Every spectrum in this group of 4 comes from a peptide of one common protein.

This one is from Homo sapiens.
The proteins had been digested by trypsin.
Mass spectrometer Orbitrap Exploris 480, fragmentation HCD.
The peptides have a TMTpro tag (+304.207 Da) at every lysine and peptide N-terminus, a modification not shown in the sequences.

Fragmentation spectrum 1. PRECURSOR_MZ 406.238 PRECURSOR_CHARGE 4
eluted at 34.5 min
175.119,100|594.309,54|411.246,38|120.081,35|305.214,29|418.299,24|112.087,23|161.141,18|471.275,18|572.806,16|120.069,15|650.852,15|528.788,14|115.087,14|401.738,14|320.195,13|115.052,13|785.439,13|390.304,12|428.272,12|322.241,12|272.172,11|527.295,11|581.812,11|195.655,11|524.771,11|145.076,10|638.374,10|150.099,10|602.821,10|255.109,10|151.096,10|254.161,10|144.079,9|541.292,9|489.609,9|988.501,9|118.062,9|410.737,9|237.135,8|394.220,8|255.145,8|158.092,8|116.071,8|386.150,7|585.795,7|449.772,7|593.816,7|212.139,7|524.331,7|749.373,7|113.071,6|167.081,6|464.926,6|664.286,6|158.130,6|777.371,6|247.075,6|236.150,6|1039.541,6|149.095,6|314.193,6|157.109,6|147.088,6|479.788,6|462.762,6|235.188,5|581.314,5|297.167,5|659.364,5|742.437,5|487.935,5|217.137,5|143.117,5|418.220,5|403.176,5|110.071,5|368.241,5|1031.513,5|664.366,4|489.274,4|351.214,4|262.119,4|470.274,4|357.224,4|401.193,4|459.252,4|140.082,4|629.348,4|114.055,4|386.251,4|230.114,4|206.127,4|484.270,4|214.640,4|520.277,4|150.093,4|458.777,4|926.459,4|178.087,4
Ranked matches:
1) IMDRFNLPRR [high, 99%]
Marked peaks: imm R-17 (112.087); imm F (120.081); y1-18 (157.109); y1-17 (158.092); y1 (175.119); y3-17^2 (206.127); y3^2 (214.640); MD internal (247.075); PR internal (254.161); FN internal (262.119); intact tag (305.214); y2-17 (314.193); y7^3 (320.195); a1 (390.304); y6^2 (401.738); MDR internal (403.176); b4^2 (410.737); y3-17 (411.246); RFN internal (418.220); b1 (418.299); y3 (428.272); y7-17^2 (471.275); y7^2 (479.788); b5^2 (484.270); y4-17 (524.331); y8-17^2 (528.788); b6^2 (541.292); y9-18^2 (593.816); y9-17^2 (594.309); y9^2 (602.821); y5-17 (638.374); b3 (664.366); y6-17 (785.439)

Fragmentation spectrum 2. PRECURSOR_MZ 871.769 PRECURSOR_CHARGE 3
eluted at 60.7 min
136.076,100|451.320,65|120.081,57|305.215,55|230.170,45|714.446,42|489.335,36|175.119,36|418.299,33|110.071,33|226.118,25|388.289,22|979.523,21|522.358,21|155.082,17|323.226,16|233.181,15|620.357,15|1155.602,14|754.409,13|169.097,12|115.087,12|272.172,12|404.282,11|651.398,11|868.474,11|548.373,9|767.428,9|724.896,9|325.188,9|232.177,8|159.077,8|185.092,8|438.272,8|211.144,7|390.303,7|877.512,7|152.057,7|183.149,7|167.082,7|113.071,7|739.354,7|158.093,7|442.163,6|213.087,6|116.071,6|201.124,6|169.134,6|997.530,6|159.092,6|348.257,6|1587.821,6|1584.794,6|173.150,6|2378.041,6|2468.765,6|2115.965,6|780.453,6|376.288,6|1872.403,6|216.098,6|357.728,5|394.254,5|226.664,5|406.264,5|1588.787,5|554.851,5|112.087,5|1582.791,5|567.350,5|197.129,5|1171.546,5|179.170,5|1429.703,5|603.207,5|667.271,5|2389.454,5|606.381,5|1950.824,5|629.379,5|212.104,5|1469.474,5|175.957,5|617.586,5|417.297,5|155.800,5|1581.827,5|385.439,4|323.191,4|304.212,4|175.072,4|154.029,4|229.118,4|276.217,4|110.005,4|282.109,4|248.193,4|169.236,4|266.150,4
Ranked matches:
1) IAPQYYDMSNFPQCEAK [high, 99%]
Marked peaks: imm F (120.081); imm Y (136.076); intact tag (305.215); a1 (390.303); b1 (418.299); YYD internal (442.163); y1 (451.320); b2 (489.335); y2 (522.358); y3 (651.398); PQYYD internal (667.271); b4 (714.446); y4 (754.409); b5 (877.512); y6 (979.523); b7 (1155.602)

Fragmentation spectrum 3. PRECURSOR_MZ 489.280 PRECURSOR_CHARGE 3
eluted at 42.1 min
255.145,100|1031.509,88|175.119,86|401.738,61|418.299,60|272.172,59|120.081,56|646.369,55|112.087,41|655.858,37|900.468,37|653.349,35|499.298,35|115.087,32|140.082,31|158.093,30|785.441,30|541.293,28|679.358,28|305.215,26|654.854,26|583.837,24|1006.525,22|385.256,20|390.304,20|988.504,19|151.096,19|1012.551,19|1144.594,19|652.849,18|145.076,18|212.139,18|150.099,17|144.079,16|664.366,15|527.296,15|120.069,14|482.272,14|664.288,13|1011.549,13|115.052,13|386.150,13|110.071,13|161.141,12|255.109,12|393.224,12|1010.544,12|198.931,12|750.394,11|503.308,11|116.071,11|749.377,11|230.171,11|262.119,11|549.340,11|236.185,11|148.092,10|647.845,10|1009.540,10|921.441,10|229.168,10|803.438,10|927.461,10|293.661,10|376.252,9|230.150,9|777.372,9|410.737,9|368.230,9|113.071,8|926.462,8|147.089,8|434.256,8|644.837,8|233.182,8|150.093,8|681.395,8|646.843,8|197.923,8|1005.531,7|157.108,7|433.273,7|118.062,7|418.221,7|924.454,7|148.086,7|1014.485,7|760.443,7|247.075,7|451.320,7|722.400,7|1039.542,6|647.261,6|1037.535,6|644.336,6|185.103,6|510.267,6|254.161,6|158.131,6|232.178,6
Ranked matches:
1) IMDRFNLPR [high, 99%]
Marked peaks: imm R-17 (112.087); imm F (120.081); y1-18 (157.108); y1-17 (158.093); y1 (175.119); MD internal (247.075); y2-18 (254.161); y2-17 (255.145); FN internal (262.119); y2 (272.172); intact tag (305.215); y3-17 (368.230); y3 (385.256); a1 (390.304); y6-17^2 (393.224); y6^2 (401.738); b4^2 (410.737); RFN internal (418.221); b1 (418.299); y4-17 (482.272); y4 (499.298); b6^2 (541.293); b2 (549.340); y5 (646.369); b3 (664.366); y6-17 (785.441); b4-17 (803.438); y7-17 (900.468); y8-17 (1031.509)

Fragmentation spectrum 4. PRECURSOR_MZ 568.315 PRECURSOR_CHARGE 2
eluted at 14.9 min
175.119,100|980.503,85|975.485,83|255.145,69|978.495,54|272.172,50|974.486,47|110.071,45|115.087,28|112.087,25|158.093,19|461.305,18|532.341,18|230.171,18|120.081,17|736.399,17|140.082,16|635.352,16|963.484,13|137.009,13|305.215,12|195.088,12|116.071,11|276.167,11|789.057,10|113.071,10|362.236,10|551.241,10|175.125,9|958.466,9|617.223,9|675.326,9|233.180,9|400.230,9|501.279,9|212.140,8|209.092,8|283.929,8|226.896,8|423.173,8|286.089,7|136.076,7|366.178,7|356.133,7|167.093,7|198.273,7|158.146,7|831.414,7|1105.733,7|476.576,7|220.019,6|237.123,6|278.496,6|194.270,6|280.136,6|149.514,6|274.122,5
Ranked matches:
1) GVACTQPR [high, 99%]
Marked peaks: imm R-17 (112.087); y1-17 (158.093); y1 (175.119); y2-17 (255.145); y2 (272.172); VAC internal (274.122); intact tag (305.215); b1 (362.236); y3 (400.230); b2 (461.305); y4 (501.279); b3 (532.341); b4 (635.352); y6 (675.326); b5 (736.399)

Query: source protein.
ATP-dependent RNA helicase DHX15 (DHX15, O43143).

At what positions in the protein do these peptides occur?
GVACTQPR (187-194), IMDRFNLPR (667-675), IMDRFNLPRR (667-676), IAPQYYDMSNFPQCEAK (761-777).

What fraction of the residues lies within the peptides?
Covered: 35 of 795 residues = 4%.